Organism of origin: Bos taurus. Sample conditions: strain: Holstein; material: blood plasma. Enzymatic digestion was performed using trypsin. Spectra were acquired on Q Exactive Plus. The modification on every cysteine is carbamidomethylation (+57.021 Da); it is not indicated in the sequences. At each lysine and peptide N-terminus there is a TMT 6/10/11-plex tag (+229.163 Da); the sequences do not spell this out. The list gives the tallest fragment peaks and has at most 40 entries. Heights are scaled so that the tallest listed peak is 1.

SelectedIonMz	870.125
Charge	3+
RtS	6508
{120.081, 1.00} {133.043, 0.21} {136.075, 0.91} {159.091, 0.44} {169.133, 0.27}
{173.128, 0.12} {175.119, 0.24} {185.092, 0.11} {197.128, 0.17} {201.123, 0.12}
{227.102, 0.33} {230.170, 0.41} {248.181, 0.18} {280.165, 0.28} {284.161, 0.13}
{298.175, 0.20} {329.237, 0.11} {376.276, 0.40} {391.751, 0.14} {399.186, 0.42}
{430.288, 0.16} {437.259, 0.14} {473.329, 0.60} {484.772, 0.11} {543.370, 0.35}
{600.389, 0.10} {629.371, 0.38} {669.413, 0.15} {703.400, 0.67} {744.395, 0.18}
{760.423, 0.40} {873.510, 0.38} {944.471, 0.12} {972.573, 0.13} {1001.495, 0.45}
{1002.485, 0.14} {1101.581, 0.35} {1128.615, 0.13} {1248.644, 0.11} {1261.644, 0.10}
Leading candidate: SLLCPSVDFVFLGAEDGGQVLR (confidence 99%)
Elemental formula: C114[13C]4H187N28[15N]O35S
Monoisotopic mass: 2607.3570 Da
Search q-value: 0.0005
Precursor neutral mass: 2607.353 Da
Residues the ladder does not order: S1-L2, P5-D8, F11-L12, A14-E15, G17-L21
Peaks accounted for:
- immonium F, 120.081
- b4+, 703.400
- y10+, 1001.495
- int. PSVD, 399.186
- whole tag, 230.170
- y6+, 629.371
- b8+, 1101.581
- b3+, 543.370
- y1+, 175.119
- immonium C(cam), 133.043
- y7+, 744.395
- b2+, 430.288
- int. PSV, 284.161
- y9+, 944.471
- b9+, 1248.644
- y12+, 1261.644